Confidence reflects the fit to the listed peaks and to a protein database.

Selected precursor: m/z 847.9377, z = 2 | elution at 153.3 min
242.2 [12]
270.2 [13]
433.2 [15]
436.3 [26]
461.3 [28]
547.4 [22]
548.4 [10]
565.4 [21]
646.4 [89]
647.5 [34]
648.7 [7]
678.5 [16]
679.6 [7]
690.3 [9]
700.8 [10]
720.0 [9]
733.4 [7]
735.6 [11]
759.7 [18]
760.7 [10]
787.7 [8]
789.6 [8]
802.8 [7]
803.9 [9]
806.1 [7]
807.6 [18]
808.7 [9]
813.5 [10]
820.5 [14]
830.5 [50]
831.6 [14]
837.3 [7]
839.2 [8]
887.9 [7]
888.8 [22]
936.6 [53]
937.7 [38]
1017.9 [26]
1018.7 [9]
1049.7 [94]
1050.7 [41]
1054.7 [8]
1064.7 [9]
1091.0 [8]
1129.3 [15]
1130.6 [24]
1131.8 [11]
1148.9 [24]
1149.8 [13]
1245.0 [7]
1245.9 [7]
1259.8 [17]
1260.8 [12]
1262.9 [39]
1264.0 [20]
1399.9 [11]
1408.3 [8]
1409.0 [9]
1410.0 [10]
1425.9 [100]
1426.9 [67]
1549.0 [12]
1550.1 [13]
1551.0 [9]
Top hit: (cam)-VIYNVIEEIESAMK (confidence 75%)
Assigned peaks: 436.3: y4+, 565.4: y5+, 678.5: y6+, 807.6: y7+, 936.6: y8+, 1049.7: y9+, 1148.9: y10+, 1262.9: y11+, 1425.9: y12+, 270.2: b2+, 433.2: b3+, 547.4: b4+, 646.4: b5+, 759.7: b6+, 888.8: b7+, 1017.9: b8+, 1259.8: b10+, 1549.0: b13+, 789.6: y7-H2O+, 1245.0: y11-H2O+, 1245.9: y11-NH3+, 1399.9: b12-H2O+, 242.2: a2+, 1130.6: b9+ or y10-H2O+, 839.2: prec-H2O++, 548.4: b4+ M+1, 647.5: b5+ M+1, 679.6: y6+ M+1, 760.7: b6+ M+1, 808.7: y7+ M+1, 937.7: y8+ M+1, 1018.7: b8+ M+1, 1050.7: y9+ M+1, 1149.8: y10+ M+1, 1260.8: b10+ M+1, 1264.0: y11+ M+1, 1426.9: y12+ M+1, 1550.1: b13+ M+1

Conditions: Sample source (organism): Staphylococcus aureus subsp. aureus str. Newman. The sample: strain: Newman; material: cells; medium: chemically defined medium without methionine; treatment: methionine addition after methionine deprivation; dose: 10 mM methionine; time: 60 min after methionine addition; method: Orbitrap Elite, label-free. Protease: trypsin. Fragmentation used: CID. Expect fragment mass errors of up to 0.5 m/z.